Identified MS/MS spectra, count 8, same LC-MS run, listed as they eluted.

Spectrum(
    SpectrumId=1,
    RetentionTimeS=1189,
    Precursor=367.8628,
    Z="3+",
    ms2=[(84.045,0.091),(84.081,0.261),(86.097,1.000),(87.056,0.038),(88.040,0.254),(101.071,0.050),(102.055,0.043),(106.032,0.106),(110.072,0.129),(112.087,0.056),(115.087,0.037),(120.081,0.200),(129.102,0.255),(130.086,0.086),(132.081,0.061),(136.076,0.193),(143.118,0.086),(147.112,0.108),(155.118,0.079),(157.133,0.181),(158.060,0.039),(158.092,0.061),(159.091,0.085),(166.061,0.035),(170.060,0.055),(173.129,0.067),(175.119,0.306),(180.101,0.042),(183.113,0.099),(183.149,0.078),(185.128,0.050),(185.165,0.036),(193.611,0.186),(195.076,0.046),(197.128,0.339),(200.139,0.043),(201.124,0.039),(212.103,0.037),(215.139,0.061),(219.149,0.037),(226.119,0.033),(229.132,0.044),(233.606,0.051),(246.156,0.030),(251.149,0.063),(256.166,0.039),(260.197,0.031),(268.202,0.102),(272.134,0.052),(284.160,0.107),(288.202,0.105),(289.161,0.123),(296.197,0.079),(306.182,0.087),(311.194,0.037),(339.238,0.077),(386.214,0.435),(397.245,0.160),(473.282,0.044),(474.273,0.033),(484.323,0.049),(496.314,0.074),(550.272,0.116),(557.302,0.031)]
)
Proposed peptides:
- SKDKEGAPNR (90%)
Calculated monoisotopic mass: 1100.5574 Da | Mass error: +8.3 ppm | Backbone bonds with an ion: 4 of 9 | Protein: Nebulin-related-anchoring protein (NRAP, Q86VF7) | Residues: 105-114 | Species: Homo sapiens | Precursor neutral mass: 1100.567 Da | Order taken from the database: S1-G6
Ion assignments:
175.12 y1+ +R
289.16 y2+ +N
386.21 y3+ +P
193.61 y3++
229.13 y4++ +A
158.09 y1-NH3+
272.13 y2-NH3+
84.05 E-H2O immonium
84.08 K-NH3 immonium
87.06 N immonium
88.04 D immonium
102.06 E immonium
112.09 R-NH3 immonium

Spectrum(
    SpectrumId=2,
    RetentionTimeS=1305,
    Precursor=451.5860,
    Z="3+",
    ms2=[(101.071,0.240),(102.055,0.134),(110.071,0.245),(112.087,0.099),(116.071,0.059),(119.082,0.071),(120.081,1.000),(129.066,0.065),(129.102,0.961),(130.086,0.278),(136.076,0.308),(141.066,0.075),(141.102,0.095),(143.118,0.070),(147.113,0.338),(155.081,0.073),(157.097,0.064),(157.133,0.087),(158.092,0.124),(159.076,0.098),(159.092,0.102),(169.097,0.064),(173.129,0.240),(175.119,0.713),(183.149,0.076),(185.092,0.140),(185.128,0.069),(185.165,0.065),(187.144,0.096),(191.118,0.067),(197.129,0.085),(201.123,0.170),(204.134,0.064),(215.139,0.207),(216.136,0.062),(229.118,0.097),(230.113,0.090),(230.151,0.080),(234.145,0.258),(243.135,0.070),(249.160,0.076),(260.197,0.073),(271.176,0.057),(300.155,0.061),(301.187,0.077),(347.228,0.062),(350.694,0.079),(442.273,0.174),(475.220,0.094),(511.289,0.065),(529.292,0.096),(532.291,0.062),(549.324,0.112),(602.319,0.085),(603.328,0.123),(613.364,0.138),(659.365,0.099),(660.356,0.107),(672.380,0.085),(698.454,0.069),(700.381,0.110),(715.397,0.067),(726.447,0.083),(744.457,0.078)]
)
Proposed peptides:
- TKVEAFQTTISK (99%)
Calculated monoisotopic mass: 1351.7347 Da | Mass error: +1.1 ppm | Backbone bonds with an ion: 5 of 11 | Protein: Proteasome activator complex subunit 2 (PSME2, Q9UL46) | Residues: 155-166 | Species: Homo sapiens | Precursor neutral mass: 1351.736 Da | Order taken from the database: T1-K2, V3-Q7
Ion assignments:
147.11 y1+ +K
234.15 y2+ +S
347.23 y3+ +I
549.32 y5+ +TT
230.15 b2+ +TK
129.10 y1-H2O+
130.09 y1-NH3+
216.14 y2-H2O+
660.36 y6-NH3+
511.29 b5-H2O+
300.16 int(VEA)
101.07 Q immonium
102.06 E immonium
120.08 F immonium

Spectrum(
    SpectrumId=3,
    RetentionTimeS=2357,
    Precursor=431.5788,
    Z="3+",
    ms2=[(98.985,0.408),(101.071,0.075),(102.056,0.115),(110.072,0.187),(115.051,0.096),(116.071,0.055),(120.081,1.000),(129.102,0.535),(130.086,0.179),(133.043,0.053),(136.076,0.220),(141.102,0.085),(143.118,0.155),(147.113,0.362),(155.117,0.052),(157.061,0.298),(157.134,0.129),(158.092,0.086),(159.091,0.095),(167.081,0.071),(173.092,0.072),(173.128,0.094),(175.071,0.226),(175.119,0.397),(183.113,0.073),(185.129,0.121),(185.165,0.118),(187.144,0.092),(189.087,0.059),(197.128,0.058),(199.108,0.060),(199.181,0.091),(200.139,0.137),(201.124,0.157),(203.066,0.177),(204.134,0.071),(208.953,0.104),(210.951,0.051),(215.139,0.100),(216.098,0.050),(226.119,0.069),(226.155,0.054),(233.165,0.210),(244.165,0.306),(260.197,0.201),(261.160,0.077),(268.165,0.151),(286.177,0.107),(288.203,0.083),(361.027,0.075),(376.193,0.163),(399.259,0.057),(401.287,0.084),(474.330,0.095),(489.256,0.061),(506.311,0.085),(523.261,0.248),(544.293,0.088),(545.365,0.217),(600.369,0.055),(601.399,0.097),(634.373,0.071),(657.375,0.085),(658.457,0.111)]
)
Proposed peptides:
- KAIAC[Carbamidomethyl]LLFGGSR (99%)
Calculated monoisotopic mass: 1291.7071 Da | Mass error: +5.8 ppm | Backbone bonds with an ion: 6 of 11 | Protein: DNA replication licensing factor MCM5 (MCM5, P33992) | Residues: 351-362 | Species: Homo sapiens | Precursor neutral mass: 1291.715 Da | Order taken from the database: K1-A2, I3-C5, G9-S11
Ion assignments:
175.12 y1+ +R
376.19 y4+ +GGS
523.26 y5+ +F
200.14 b2+ +KA
544.29 b5+ +IAC[Carbamidomethyl]
657.38 b6+ +L
158.09 y1-NH3+
183.11 b2-NH3+
120.08 F immonium
133.04 C(cam) immonium

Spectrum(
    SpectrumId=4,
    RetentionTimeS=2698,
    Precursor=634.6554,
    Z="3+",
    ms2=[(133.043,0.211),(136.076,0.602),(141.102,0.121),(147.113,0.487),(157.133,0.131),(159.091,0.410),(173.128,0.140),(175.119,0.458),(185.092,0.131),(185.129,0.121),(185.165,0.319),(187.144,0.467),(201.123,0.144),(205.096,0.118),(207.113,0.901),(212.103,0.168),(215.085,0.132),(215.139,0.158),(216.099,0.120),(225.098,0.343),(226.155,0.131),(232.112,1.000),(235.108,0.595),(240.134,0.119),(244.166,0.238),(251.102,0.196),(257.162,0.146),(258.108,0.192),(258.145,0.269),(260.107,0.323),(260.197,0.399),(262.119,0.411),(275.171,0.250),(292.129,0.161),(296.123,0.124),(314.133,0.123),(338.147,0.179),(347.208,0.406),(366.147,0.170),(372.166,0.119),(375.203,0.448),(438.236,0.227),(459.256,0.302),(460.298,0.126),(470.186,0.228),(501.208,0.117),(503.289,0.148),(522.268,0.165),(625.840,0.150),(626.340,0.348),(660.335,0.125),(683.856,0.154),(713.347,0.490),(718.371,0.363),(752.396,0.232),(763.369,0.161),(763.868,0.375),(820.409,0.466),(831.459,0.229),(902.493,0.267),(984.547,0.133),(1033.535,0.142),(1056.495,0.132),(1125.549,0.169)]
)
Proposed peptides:
- TITYQAVPSEVPNEEPK (90%)
Calculated monoisotopic mass: 1900.9418 Da | Mass error: +1.3 ppm | Backbone bonds with an ion: 5 of 16 | Protein: Eukaryotic translation initiation factor 2A (EIF2A, Q9BY44) | Residues: 425-441 | Species: Homo sapiens | Precursor neutral mass: 1900.944 Da | Order taken from the database: T1-I2, T3-V7, P8-V11, P12-E15
Ion assignments:
147.11 y1+ +K
244.17 y2+ +P
713.35 y6+
1125.55 y10+
215.14 b2+ +TI
226.16 y2-H2O+
660.34 b6-H2O+
187.14 a2+
136.08 Y immonium

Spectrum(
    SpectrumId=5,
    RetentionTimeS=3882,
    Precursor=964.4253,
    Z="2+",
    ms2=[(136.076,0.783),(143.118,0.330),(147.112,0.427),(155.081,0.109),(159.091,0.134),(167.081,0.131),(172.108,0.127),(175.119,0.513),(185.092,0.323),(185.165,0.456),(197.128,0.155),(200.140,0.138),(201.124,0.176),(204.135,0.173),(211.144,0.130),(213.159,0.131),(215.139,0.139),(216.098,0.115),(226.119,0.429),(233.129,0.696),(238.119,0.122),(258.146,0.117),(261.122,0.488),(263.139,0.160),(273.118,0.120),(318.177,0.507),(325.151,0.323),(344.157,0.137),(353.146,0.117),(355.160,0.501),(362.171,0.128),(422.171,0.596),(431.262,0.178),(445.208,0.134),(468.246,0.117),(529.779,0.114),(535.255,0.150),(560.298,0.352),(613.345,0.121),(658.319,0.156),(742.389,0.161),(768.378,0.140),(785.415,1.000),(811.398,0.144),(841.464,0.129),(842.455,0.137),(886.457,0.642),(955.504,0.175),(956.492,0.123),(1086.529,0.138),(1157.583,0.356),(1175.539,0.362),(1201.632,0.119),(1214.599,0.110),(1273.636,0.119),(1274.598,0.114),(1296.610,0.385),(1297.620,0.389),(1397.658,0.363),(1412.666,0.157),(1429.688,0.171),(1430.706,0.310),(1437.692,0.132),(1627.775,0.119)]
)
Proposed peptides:
- ESGPC[Carbamidomethyl]TGGEELYLLC[Carbamidomethyl]DK (90%)
Calculated monoisotopic mass: 1926.8339 Da | Mass error: +1.1 ppm | Backbone bonds with an ion: 6 of 16 | Protein: Transcription factor RelB (RELB, Q01201) | Residues: 311-327 | Species: Homo sapiens | Precursor neutral mass: 1926.836 Da | Order taken from the database: E1-C5, G7-L11, Y12-L13, C15-D16
Ion assignments:
147.11 y1+ +K
422.17 y3+ +C[Carbamidomethyl]D
535.26 y4+ +L
811.40 y6+ +YL
1296.61 y11+
1397.66 y12+ +T
353.15 b4-H2O+
136.08 Y immonium
1297.62 y11+ isotope
Further peaks fit a co-eluting peptide: IVQTYHVNMAGTNPYTTITPQEINGK, 3+, precursor 964.16. Ions: y2+ 204.14, b2+ 213.16, y3+ 318.18, y4+ 431.26, b6+ 742.39, y7+ 785.42, y8+ 886.46, b8+ 955.50, y11+ 1201.63, b11+ 1214.60, b13+ 1429.69

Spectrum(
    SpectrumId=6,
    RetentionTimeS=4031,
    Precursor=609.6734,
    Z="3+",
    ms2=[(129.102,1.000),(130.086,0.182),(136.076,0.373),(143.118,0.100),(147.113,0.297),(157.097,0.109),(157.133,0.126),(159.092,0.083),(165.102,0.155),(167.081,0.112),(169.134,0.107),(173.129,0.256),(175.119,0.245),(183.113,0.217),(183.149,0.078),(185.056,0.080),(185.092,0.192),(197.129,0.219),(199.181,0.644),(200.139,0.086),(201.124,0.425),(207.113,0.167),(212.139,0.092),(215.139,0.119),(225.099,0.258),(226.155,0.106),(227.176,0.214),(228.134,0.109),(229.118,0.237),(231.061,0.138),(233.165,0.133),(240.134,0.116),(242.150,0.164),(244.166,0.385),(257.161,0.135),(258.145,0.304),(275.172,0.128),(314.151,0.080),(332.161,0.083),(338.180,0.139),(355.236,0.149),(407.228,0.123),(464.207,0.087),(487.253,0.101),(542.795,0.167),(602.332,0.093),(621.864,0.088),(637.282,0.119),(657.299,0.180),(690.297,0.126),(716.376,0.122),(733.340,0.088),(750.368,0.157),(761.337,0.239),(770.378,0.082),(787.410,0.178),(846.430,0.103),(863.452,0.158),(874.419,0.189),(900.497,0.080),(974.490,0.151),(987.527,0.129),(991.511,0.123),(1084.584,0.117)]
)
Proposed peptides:
- LDGGIEPYRLPEVIQK (90%)
Calculated monoisotopic mass: 1825.9938 Da | Mass error: +2.5 ppm | Backbone bonds with an ion: 5 of 15 | Protein: REST corepressor 1 (RCOR1, Q9UKL0) | Residues: 366-381 | Species: Homo sapiens | Precursor neutral mass: 1825.998 Da | Order taken from the database: L1-D2, G3-E6, P7-E12, V13-I14
Ion assignments:
147.11 y1+ +K
275.17 y2+ +Q
244.17 y4++ +VI
621.86 y10++
229.12 b2+ +LD
129.10 y1-H2O+
130.09 y1-NH3+
257.16 y2-H2O+
201.12 a2+
258.15 a3+
228.13 int(GGI)
136.08 Y immonium

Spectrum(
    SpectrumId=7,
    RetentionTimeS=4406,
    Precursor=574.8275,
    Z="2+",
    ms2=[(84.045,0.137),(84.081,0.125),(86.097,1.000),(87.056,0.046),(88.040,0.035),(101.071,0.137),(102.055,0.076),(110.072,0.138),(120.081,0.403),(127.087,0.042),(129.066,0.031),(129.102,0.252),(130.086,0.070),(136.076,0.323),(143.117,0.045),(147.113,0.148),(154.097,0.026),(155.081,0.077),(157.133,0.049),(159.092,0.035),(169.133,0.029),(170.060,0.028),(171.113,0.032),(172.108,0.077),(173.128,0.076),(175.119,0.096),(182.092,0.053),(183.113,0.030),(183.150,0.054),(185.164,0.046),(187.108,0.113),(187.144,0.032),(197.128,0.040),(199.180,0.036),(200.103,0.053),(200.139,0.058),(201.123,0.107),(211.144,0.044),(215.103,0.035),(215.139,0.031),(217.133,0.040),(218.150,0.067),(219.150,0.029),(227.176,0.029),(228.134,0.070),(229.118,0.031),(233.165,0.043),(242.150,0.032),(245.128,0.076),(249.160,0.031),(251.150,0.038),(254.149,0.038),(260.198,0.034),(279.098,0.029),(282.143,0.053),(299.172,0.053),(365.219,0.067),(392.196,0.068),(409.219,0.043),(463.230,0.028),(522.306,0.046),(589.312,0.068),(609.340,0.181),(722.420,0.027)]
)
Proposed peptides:
- QAVQIPFFAK (99%)
Calculated monoisotopic mass: 1147.6390 Da | Mass error: +1.3 ppm | Backbone bonds with an ion: 7 of 9 | Protein: Dihydropyrimidine dehydrogenase [NADP(+)] (DPYD, Q12882) | Residues: 700-709 | Species: Homo sapiens | Precursor neutral mass: 1147.640 Da | Order taken from the database: Q1-A2, P6-F7
Ion assignments:
147.11 y1+ +K
218.15 y2+ +A
365.22 y3+ +F
609.34 y5+ +PF
722.42 y6+ +I
200.10 b2+ +QA
299.17 b3+ +V
129.10 y1-H2O+
130.09 y1-NH3+
200.14 y2-H2O+
201.12 y2-NH3+
182.09 b2-H2O+
282.14 b3-NH3+
409.22 b4-H2O+
522.31 b5-H2O+
101.07 a1+
172.11 a2+
143.12 int(AV-CO)
171.11 int(AV)
183.15 int(IP-CO)
211.14 int(IP)
217.13 int(PF-CO)
228.13 int(VQ)
242.15 int(QI)
245.13 int(PF)
392.20 int(PFF)
84.05 Q-NH3 immonium
84.08 K-NH3 immonium
86.10 L/I immonium
120.08 F immonium

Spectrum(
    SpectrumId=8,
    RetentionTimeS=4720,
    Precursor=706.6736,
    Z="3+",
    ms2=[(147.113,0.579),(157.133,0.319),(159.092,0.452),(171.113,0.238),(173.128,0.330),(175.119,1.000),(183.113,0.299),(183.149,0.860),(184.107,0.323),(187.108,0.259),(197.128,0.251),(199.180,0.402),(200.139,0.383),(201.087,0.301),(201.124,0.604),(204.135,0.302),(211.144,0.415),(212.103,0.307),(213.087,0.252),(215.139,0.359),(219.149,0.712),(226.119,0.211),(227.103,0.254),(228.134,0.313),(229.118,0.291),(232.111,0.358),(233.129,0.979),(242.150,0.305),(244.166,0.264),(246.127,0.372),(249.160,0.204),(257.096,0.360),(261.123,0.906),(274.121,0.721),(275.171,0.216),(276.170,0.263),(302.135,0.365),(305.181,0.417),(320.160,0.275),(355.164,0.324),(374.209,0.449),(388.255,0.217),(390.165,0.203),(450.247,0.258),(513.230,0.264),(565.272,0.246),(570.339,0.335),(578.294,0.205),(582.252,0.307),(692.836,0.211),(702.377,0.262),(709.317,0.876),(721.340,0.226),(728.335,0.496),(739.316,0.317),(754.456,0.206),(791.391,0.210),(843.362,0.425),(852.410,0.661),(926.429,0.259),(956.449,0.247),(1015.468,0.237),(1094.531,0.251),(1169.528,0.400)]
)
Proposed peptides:
- LC[Carbamidomethyl]VSDVFKDQGSGFC[Carbamidomethyl]ITGK (90%)
Calculated monoisotopic mass: 2116.9922 Da | Mass error: +3.2 ppm | Backbone bonds with an ion: 7 of 18 | Protein: HBS1-like protein (HBS1L, Q9Y450) | Residues: 490-508 | Species: Homo sapiens | Precursor neutral mass: 2116.999 Da | Order taken from the database: L1-C2, V3-K8, D9-Q10, G11-F14, C15-I16
Ion assignments:
147.11 y1+ +K
204.14 y2+ +G
305.18 y3+ +T
578.29 y5+ +C[Carbamidomethyl]I
926.43 y9+
1169.53 y11+ +DQ
274.12 b2+ +LC[Carbamidomethyl]
187.11 y2-NH3+
201.12 y4-NH3++
246.13 a2+

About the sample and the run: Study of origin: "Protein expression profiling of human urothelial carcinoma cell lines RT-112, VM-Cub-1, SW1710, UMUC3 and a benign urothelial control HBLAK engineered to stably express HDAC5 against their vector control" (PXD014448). The sample originates from Homo sapiens. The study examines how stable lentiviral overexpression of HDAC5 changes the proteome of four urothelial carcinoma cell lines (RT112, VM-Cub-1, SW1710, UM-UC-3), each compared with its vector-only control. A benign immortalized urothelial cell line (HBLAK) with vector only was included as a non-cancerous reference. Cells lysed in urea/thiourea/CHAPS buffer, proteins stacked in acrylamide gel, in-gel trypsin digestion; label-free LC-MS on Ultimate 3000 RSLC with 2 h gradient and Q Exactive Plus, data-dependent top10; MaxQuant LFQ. Sample conditions: strain: UM-UC-3; material: cultured cells; genotype: empty vector control; health: urothelial carcinoma; medium: DMEM GlutaMAX with 10% fetal calf serum. The enzyme used for digestion was trypsin. These are HCD spectra.